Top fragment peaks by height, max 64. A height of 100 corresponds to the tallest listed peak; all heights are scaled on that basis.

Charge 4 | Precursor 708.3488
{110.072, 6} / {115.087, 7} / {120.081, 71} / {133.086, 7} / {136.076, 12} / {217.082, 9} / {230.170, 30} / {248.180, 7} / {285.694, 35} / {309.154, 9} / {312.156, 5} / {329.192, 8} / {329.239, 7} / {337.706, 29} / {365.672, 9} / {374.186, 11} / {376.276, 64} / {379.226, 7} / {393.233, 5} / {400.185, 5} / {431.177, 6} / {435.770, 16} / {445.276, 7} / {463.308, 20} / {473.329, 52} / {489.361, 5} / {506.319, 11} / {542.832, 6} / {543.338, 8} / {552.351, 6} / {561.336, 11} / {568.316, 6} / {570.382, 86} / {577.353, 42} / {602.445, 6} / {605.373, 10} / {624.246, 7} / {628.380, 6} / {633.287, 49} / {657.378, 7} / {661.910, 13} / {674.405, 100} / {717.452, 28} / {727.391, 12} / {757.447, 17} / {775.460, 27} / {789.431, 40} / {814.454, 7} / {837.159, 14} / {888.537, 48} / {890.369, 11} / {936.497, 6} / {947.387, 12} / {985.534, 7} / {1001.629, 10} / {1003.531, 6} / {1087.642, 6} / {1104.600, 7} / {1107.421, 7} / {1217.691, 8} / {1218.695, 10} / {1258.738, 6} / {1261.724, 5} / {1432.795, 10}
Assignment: (+229.16)-EC(+57.02)NPC(+57.02)GC(+57.02)TGSEVSSVFIFPPK(+229.16)
Estimated probability: 90%
Monoisotopic mass: 2829.3542 Da | Error: +4.2 ppm | Neutral mass: 2829.366 Da | Residues the ladder does not order: E1-N3, P4-C5, T8-I17
Peak assignments: y_3 (570.38), F immonium (120.08), y_1 (376.28), y_2 (473.33), b_3 (633.29), y_3++ (285.69), intact tag (230.17), y_4 (717.45), b_6 (947.39), b_5 (890.37), b_7 (1107.42)

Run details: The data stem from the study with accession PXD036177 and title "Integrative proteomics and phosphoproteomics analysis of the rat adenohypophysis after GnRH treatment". The sample was obtained from Rattus norvegicus. Sample details: material: adenohypophysis; multiplexed conditions: negative control and GnRH (gonadorelin) treated. Cleavage enzyme: trypsin. The measurements used Q Exactive HF as the mass spectrometer and HCD for fragmentation.